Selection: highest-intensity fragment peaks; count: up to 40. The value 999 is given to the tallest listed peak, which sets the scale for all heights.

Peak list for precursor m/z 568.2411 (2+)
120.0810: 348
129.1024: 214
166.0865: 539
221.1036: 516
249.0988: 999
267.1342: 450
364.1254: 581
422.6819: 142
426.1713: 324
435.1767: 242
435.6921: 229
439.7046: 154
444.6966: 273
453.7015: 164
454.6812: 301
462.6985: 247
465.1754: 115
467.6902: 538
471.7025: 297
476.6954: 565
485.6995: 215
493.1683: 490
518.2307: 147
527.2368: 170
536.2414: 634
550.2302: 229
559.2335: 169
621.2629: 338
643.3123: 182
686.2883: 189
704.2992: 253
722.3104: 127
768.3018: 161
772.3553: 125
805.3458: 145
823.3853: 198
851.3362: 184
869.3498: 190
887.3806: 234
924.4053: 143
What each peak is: immonium F 120.0810 | y(1) 166.0865 | a(2) 221.1036 | b(2) 249.0988 | y(2) 267.1342 | b(3) 364.1254 | b(7)-H2O(2+) 426.1713 | b(7)(2+) 435.1767 | a(4) 465.1754 | b(8)-H2O(2+) 476.6954 | b(8)(2+) 485.6995 | b(4) 493.1683 | p-CH4SO(2+) 536.2414 | p-H2O(2+) 559.2335 | b(5) 621.2629 | y(5) 643.3123 | b(6)-CH4SO 704.2992 | b(6) 768.3018 | y(6) 772.3553 | b(7)-CH4SO 805.3458 | y(7)-CH4SO 823.3853 | b(7)-H2O 851.3362 | b(7) 869.3498 | y(7) 887.3806
Peptide: [Gln->pyro-Glu]-QHDEKM[Oxidation]TTF, high, 99%
Modified residues: cyclisation to pyroglutamate on the N-terminus and oxidation on M6; Calculated monoisotopic mass: 1134.4652 Da; Mass error: +2.2 ppm; Share of listed intensity explained: 70%; Bonds covered: 7 of 8; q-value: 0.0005; Protein match: DmX-like protein 2 (DMXL2, Q8TDJ6); Species: Homo sapiens

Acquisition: Taxonomy: Homo sapiens. No enzymatic digestion preceded the measurement of these peptides. For these measurements the instrument was Orbitrap Fusion Lumos and fragmentation was done by HCD.